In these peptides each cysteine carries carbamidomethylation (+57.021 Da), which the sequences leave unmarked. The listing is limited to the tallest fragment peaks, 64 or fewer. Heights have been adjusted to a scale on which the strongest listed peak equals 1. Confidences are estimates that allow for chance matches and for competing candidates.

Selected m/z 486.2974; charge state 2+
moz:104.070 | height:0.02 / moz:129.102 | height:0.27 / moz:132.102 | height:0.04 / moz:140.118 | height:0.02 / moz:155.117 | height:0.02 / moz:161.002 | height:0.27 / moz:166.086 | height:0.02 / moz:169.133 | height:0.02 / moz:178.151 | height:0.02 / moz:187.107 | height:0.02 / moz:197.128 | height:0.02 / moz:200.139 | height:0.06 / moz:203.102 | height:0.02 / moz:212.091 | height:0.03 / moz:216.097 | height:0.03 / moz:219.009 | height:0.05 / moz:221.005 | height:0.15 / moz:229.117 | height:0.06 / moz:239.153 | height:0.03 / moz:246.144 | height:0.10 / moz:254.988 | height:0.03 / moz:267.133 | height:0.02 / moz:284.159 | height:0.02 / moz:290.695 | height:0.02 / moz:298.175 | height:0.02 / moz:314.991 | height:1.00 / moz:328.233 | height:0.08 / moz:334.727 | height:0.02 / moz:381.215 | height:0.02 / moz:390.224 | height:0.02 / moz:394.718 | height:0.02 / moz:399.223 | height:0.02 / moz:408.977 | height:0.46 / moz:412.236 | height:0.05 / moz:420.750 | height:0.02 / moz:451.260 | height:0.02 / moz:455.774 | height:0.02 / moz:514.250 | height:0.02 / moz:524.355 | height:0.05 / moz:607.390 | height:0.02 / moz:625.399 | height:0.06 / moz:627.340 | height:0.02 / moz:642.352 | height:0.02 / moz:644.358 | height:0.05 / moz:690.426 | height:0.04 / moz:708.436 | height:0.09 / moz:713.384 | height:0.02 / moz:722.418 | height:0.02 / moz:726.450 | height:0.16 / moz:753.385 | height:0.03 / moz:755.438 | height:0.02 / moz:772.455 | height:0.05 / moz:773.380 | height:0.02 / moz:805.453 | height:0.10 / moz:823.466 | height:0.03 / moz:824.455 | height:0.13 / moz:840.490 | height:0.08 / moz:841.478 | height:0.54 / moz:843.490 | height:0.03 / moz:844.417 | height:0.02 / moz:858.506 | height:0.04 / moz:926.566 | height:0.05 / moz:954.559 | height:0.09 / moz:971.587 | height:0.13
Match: KAKPVTTNL
Posterior probability: 0.99
Modified residues: none
Matched intensity: 24%
Backbone bonds with an ion: 7 of 8
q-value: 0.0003
Order taken from the database: P4-V5
Assignments: [(726.450, "b7"), (971.587, "p"), (246.144, "y2"), (708.436, "b7-H2O"), (328.233, "b3"), (840.490, "b8"), (229.117, "y2-NH3"), (200.139, "b2"), (625.399, "b6"), (412.236, "b8-NH3^2"), (644.358, "y6"), (772.455, "y7"), (524.355, "b5"), (132.102, "y1"), (823.466, "b8-NH3"), (843.490, "y8"), (420.750, "b8^2"), (607.390, "b6-H2O"), (399.223, "int(PVTT)"), (627.340, "y6-NH3"), (298.175, "int(PVT)")]

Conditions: Sample details: organism: Homo sapiens infected with Mycobacterium bovis BCG; strain: THP-1; material: macrophage-like cells (PMA-differentiated); treatment: infection with BCG-GFP; extract: HLA class I-bound peptides (W6/32 immunoprecipitation); fraction: pooled odd HPLC fractions. A protease was not used on the sample before the peptides were measured. Spectra were acquired on Orbitrap Fusion Lumos.